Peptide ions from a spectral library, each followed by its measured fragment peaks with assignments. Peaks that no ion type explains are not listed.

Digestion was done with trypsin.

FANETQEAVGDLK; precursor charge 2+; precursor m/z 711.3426
120.081 → 8491 imm. F,
129.101 → 10000 y(1)-H2O,
147.113 → 1734 y(1),
191.118 → 2666 a(2),
260.197 → 1851 y(2),
286.138 → 1276 internal-GDL,
432.246 → 2579 y(4),
531.315 → 1529 y(5),
602.354 → 1847 y(6),
731.392 → 2328 y(7),
842.430 → 1268 y(8)-NH3,
859.454 → 2143 y(8),
960.500 → 4806 y(9),
1089.533 → 1715 y(10),
1203.586 → 1923 y(11)
Reliability: highly likely

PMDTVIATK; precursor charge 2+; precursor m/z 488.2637
104.053 → 477 imm. M,
129.101 → 4524 y(1)-H2O,
147.113 → 3420 y(1),
201.107 → 8716 a(2),
229.103 → 2131 b(2),
248.161 → 3293 y(2),
298.140 → 1910 internal-DTV-H2O,
301.188 → 734 y(3)-H2O,
316.150 → 1847 internal-DTV,
319.198 → 3909 y(3),
344.128 → 2639 b(3),
348.122 → 931 internal-MDT,
427.168 → 954 b(4)-H2O,
432.283 → 2688 y(4),
445.176 → 1541 b(4),
516.248 → 698 a(5),
526.234 → 1034 b(5)-H2O,
531.346 → 900 y(5),
544.245 → 1902 b(5),
632.400 → 2222 y(6),
657.326 → 988 b(6),
729.412 → 1677 y(7)-H2O,
747.424 → 9697 y(7),
860.459 → 1234 y(8)-H2O,
878.465 → 10000 y(8)
Reliability: almost certain